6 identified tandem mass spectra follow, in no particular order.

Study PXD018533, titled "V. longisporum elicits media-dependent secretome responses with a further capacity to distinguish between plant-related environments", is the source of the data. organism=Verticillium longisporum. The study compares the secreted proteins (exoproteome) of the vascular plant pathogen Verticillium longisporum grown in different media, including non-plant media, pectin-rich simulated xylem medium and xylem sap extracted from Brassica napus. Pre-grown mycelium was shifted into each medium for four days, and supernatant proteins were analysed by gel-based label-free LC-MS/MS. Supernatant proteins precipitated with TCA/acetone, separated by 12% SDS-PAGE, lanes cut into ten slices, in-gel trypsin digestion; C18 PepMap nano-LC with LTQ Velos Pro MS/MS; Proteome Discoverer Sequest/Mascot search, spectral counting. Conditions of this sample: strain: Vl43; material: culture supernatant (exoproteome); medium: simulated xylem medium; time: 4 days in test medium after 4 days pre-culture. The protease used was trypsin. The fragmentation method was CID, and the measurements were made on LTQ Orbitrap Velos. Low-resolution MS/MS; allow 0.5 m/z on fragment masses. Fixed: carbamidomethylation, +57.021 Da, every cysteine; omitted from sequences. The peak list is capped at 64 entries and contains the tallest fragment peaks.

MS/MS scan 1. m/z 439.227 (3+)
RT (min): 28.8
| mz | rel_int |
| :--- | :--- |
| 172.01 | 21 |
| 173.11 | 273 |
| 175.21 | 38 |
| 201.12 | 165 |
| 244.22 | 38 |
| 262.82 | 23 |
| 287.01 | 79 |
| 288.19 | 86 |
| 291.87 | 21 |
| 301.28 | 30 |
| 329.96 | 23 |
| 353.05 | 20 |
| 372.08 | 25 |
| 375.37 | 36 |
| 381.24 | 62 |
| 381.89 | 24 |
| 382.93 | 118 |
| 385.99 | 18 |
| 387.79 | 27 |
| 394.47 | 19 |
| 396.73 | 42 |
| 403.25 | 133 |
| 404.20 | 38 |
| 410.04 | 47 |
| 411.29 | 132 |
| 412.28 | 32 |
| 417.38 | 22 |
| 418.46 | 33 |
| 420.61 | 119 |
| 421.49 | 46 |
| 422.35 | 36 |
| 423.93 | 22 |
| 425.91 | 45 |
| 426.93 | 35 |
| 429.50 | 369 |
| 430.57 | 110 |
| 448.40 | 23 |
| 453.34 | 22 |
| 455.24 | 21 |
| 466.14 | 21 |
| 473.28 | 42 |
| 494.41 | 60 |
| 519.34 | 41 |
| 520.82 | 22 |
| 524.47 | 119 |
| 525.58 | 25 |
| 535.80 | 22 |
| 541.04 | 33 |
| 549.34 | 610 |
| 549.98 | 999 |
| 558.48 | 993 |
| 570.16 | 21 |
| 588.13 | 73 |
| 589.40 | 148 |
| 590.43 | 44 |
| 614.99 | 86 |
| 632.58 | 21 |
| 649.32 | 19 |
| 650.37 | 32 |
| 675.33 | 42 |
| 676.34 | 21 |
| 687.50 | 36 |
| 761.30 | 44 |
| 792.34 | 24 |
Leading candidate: SLQHYYLYTK
P(correct): 99%
Also possible: none
Modified residues: none
Assigned peaks:
y3 +YTK	411.29
y4 +L	524.47
y5 +Y	687.50
y8++ +QHY	558.48
y9++ +L	614.99
b2 +SL	201.12
b6	792.34
y8-H2O++	549.34
a2	173.11
a3	301.28
y3 13C	412.28
y4 13C	525.58

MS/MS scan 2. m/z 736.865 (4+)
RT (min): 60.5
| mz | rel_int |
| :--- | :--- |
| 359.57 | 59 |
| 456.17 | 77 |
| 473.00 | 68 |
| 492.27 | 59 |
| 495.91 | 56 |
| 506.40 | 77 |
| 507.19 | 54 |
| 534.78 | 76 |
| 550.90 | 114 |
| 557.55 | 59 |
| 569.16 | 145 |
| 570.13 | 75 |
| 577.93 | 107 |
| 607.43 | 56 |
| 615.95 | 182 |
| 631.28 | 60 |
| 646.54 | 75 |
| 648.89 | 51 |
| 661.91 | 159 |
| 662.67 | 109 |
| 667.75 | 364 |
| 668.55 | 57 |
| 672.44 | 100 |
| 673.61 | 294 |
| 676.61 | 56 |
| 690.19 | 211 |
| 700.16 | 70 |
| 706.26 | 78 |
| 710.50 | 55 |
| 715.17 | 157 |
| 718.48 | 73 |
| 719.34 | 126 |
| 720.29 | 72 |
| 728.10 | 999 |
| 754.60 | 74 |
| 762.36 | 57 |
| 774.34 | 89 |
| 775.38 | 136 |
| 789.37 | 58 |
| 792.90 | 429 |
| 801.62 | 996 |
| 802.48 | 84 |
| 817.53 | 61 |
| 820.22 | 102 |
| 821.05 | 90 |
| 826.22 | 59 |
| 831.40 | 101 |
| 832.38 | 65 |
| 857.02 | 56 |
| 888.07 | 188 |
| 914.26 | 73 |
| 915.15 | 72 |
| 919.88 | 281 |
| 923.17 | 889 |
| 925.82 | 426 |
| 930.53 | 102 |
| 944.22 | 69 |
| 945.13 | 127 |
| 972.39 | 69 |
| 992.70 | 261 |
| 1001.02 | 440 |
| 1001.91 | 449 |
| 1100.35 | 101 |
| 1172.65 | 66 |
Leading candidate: AVIDAVDFLGVNEFPYYENDKGNNIK
P(correct): 99%
Also possible: none
Modified residues: none
Assigned peaks:
y6	673.61
y12++	728.10
y13++ +F	801.62
y14+++ +E	577.93
y15++ +N	923.17
y15+++	615.95
y17++ +GV	1001.02
y17+++	667.75
y23+++	888.07
y24+++ +I	925.82
b8	831.40
b13++	672.44
b8 13C	832.38

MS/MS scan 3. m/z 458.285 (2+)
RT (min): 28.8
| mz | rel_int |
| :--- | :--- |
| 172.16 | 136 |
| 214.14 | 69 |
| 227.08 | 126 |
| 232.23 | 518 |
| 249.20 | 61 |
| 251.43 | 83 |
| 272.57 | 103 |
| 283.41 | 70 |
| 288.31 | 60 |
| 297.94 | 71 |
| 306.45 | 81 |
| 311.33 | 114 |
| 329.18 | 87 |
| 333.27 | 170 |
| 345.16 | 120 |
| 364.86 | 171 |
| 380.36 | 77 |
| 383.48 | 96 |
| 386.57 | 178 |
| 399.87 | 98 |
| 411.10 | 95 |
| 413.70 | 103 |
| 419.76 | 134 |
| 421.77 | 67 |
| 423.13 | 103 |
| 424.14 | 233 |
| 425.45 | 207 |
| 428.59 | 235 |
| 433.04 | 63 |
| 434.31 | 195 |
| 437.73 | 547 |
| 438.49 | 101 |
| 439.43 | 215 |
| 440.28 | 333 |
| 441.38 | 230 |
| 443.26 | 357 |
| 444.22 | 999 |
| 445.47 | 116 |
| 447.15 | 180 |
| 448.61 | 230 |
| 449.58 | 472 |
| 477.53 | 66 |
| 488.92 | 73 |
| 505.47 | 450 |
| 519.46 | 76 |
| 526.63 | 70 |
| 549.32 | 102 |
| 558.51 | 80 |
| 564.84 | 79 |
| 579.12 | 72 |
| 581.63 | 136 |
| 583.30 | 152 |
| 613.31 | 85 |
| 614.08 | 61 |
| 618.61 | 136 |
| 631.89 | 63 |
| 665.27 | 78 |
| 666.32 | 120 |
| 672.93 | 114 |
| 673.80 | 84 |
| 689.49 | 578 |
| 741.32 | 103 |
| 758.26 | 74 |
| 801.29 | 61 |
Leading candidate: LIALATTGR
P(correct): 99%
Also possible: none
Modified residues: none
Assigned peaks:
y2 +GR	232.23
y3 +T	333.27
y4 +T	434.31
y5 +A	505.47
y6 +L	618.61
y7 +A	689.49
b2 +LI	227.08
b6	583.30
y2-H2O	214.14
precursor-H2O++	449.58

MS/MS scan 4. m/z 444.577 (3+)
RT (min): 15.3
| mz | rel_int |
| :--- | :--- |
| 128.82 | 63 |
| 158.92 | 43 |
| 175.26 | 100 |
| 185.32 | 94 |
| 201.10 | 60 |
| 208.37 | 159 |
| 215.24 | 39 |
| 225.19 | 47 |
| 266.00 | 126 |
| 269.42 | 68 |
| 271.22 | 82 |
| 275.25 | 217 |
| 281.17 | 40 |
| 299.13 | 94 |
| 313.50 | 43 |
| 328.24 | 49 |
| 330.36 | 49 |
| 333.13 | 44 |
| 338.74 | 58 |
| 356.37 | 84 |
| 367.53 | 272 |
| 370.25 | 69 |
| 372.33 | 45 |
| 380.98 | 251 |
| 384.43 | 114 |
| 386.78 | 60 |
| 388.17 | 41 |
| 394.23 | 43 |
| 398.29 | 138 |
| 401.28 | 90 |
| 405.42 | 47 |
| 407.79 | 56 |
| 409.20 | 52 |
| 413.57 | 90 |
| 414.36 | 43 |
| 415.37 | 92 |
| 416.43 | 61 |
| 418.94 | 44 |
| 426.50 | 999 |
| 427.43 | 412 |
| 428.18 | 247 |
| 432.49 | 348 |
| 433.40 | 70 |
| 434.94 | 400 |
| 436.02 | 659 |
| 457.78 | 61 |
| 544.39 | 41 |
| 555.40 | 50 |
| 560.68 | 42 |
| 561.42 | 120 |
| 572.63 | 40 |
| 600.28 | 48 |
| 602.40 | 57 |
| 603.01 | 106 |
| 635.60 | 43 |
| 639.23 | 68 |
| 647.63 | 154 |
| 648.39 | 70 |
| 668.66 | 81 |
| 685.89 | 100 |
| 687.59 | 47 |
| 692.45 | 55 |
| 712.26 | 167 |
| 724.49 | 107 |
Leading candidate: KAAGEDISAVDKK
P(correct): 90%
Also possible: none
Modified residues: none
Assigned peaks:
y2 +KK	275.25
y7++	380.98
y12++	602.40
b3 +KAA	271.22
b4 +G	328.24
b8++	386.78

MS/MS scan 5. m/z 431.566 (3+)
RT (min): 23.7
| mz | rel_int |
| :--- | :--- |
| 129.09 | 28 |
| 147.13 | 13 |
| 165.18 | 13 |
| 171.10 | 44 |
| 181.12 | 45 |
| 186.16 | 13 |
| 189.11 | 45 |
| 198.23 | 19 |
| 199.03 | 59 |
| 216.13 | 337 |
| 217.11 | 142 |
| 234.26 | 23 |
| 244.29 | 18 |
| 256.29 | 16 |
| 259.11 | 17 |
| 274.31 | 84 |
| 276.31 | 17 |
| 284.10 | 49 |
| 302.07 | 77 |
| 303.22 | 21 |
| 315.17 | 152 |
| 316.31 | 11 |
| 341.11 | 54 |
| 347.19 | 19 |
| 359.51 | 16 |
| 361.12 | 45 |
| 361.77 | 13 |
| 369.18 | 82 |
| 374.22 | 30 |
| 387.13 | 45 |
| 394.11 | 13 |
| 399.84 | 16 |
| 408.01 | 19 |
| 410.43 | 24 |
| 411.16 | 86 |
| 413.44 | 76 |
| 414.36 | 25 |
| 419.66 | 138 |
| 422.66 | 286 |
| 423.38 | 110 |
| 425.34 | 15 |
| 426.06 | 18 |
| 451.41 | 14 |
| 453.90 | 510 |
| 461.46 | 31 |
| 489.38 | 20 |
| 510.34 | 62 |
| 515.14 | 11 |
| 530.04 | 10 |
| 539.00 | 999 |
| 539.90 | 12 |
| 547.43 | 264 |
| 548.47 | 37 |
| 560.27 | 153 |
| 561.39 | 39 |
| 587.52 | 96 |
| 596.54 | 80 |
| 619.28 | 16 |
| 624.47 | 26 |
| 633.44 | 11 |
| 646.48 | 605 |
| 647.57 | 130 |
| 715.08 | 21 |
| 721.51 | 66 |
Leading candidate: TDGLGKPYSGIGK
P(correct): 99%
Also possible: none
Modified residues: none
Assigned peaks:
y4	374.22
y5 +S	461.46
y6 +Y	624.47
y7 +P	721.51
y9++ +GK	453.90
y10++ +L	510.34
y11++ +G	539.00
y12++ +D	596.54
b3 +TDG	274.31
b4 +L	387.13
y12-H2O++	587.52
b4-H2O	369.18
a2	189.11

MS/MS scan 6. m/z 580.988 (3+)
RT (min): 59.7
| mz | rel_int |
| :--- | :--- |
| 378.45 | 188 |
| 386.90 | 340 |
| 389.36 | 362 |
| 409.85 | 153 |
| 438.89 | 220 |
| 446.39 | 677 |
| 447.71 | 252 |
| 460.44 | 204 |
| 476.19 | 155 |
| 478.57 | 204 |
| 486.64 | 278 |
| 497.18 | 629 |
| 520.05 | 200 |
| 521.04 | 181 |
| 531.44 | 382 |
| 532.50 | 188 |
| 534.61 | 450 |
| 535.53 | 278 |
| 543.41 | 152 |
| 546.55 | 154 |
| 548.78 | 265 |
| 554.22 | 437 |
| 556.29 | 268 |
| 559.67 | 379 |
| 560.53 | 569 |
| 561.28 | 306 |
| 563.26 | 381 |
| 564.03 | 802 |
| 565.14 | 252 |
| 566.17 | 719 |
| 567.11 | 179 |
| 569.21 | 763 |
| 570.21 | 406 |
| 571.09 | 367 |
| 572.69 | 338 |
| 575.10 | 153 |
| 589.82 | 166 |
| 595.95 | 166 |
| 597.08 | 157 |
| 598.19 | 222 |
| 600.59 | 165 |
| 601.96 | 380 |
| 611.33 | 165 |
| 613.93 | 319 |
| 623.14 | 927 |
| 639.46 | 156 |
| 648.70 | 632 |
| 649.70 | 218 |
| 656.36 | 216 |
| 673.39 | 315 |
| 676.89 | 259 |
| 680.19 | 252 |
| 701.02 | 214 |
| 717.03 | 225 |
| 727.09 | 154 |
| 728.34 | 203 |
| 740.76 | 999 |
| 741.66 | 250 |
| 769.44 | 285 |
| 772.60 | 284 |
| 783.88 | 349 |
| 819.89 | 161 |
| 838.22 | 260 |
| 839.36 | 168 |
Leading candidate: AEEALAALSLVNIGDVR
P(correct): 99%
Also possible: none
Modified residues: none
Assigned peaks:
y3 +DVR	389.36
y4 +G	446.39
y5 +I	559.67
y6 +N	673.39
y7 +V	772.60
y10++ +LSL	543.41
b8	769.44
b13++	648.70